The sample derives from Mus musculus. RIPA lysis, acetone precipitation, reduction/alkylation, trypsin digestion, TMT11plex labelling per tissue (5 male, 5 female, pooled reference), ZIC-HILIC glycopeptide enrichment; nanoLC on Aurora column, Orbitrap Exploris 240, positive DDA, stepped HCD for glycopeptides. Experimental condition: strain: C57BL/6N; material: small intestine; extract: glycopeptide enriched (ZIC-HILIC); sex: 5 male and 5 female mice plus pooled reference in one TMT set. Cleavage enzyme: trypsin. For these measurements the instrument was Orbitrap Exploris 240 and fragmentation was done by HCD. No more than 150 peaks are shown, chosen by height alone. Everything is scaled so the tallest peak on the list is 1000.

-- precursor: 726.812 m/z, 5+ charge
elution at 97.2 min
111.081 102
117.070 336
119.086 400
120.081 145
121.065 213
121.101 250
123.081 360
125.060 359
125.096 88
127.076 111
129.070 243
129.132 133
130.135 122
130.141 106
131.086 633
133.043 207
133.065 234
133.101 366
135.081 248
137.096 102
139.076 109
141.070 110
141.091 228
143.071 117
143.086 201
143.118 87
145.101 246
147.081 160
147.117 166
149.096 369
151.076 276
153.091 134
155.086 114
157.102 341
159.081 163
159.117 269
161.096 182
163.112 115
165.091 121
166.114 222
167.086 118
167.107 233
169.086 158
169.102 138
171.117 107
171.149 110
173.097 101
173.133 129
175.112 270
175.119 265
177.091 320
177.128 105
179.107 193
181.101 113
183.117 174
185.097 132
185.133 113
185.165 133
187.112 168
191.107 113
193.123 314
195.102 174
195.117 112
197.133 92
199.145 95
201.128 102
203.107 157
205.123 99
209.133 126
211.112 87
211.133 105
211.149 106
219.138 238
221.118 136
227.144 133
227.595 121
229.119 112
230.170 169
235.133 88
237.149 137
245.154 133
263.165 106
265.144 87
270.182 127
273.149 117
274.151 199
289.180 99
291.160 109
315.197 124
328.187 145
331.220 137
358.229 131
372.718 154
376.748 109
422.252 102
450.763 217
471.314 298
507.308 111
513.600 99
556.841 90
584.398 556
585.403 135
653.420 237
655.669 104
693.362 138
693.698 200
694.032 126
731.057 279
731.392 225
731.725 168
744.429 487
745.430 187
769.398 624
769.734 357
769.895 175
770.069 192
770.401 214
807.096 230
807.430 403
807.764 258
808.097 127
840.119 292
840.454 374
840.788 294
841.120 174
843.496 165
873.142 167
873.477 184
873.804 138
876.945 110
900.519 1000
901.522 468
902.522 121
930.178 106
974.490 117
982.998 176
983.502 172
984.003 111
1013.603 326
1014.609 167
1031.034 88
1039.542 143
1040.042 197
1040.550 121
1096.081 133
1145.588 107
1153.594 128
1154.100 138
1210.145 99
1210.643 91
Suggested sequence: [TMT6plex]-QILC[Carbamidomethyl]VGLVVLDIINVVDK[TMT6plex]YPEEDTDRR (very strong)
Modifications: a TMT 6/10/11-plex tag on the N-terminus, carbamidomethylation on C4 and a TMT 6/10/11-plex tag on K18
Elemental formula: C155[13C]8H271N39[15N]2O49S
Share of listed intensity explained: 44%
Cleavages seen: 17 of 26
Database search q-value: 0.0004
Protein's organism: Mus musculus
Assignments: [(129.132, "reporter"), (130.135, "reporter"), (130.141, "reporter"), (133.043, "imm(C(cam))"), (166.114, "y2^2"), (175.119, "y1"), (230.170, "whole tag"), (265.144, "y4-18^2"), (270.182, "VGL internal"), (274.151, "y4^2"), (328.187, "VLD internal"), (331.220, "y2"), (358.229, "b1"), (471.314, "b2"), (584.398, "b3"), (585.403, "b3 13C"), (655.669, "y14^3"), (693.362, "y15^3"), (693.698, "y15^3 13C"), (694.032, "y15^3 13C2"), (731.057, "y16^3"), (731.392, "y16^3 13C"), (731.725, "y16^3 13C2"), (744.429, "b4"), (745.430, "b4 13C"), (769.398, "y10^2"), (769.895, "y10^2 13C"), (770.401, "y10^2 13C2"), (807.096, "y18^3"), (807.430, "y18^3 13C"), (807.764, "y18^3 13C2"), (808.097, "y18^3 13C3"), (840.119, "y19^3"), (840.454, "y19^3 13C"), (840.788, "y19^3 13C2"), (841.120, "y19^3 13C3"), (843.496, "b5"), (873.142, "y20^3"), (873.477, "y20^3 13C"), (873.804, "y20^3 13C2"), (900.519, "b6"), (901.522, "b6 13C"), (902.522, "b6 13C2"), (974.490, "y14-17^2"), (982.998, "y14^2"), (983.502, "y14^2 13C"), (984.003, "y14^2 13C2"), (1013.603, "b7"), (1014.609, "b7 13C"), (1031.034, "y15-17^2"), (1039.542, "y15^2"), (1040.042, "y15^2 13C"), (1040.550, "y15^2 13C2"), (1096.081, "y16^2"), (1153.594, "y17^2"), (1154.100, "y17^2 13C"), (1210.145, "y18^2"), (1210.643, "y18^2 13C")]